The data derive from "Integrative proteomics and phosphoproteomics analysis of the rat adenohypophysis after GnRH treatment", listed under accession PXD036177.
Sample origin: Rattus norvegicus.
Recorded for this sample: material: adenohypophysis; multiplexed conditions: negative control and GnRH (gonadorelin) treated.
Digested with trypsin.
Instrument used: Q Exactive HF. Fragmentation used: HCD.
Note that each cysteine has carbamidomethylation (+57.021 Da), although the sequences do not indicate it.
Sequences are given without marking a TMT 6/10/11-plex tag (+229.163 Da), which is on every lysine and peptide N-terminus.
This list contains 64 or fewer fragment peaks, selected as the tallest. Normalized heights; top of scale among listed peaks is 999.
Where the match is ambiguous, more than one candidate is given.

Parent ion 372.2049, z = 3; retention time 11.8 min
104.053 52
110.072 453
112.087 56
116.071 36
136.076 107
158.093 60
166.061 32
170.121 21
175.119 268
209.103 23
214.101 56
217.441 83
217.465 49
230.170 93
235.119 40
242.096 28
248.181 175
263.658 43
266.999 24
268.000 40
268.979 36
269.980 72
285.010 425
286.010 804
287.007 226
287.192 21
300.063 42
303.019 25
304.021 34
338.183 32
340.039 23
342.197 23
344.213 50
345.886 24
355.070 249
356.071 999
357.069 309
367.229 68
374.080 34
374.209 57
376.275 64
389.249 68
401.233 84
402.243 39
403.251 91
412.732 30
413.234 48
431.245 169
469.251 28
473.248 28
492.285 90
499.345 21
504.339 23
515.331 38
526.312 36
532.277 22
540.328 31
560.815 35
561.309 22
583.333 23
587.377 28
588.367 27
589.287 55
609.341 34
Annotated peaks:
ion	m/z
imm. M	104.053
imm. H	110.072
imm. R-NH3	112.087
y1-NH3	158.093
y1	175.119
tag ion	230.170
y4 2+	263.658
b1	287.192
y3	389.249
b2	401.233
y4	526.312
b3	532.277
y5	583.333
Best hit: GNMGHLTR
Conf.: 0.99
Mods: only the fixed ones
Formula: C43[13C]4H80N15[15N]O13S
Theoretical neutral mass: 1113.5916 Da
Precursor mass error: +1.1 ppm
Matched intensity: 20%
Bond coverage: 6 of 7
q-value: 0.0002
Protein match: Protein phosphatase 6, regulatory subunit 2 (Ppp6r2, A0A0G2JV49)
Taxon: Rattus norvegicus
Measured neutral mass: 1113.593 Da
Residues the ladder does not order: L6-T7